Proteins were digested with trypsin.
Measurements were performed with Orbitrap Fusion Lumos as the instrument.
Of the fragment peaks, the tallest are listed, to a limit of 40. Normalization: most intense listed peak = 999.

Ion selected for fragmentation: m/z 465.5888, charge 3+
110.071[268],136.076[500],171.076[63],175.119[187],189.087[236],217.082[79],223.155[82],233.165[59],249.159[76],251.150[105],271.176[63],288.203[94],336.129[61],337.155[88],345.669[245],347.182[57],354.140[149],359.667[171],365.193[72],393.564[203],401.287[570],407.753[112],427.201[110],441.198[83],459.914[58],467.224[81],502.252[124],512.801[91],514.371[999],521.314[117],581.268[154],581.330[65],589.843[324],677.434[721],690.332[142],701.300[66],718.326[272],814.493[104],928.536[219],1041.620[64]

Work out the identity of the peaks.
514.371 (y4), 677.434 (y5), 401.287 (y3), 136.076 (Y immonium), 589.843 (y9++), 718.326 (b6), 110.071 (H immonium), 189.087 (a2), 928.536 (y7), 393.564 (y9+++), 175.119 (y1), 359.667 (b6++), 581.268 (b5), 354.140 (b3), 690.332 (a6), 502.252 (int HLNH), 521.314 (y8++), 407.753 (y6++), 251.150 (int HL), 814.493 (y6), 288.203 (y2), 512.801 (y8-NH3++), 441.198 (b7++), 223.155 (int HL-CO), 467.224 (b4), 217.082 (b2), 365.193 (int HLN), 701.300 (b6-NH3), 581.330 (y9-NH3++), 1041.620 (y8), 271.176 (y2-NH3), 336.129 (b3-H2O), 459.914 (prec-NH3+++)

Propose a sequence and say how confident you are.
SEHLNHYILLR 99%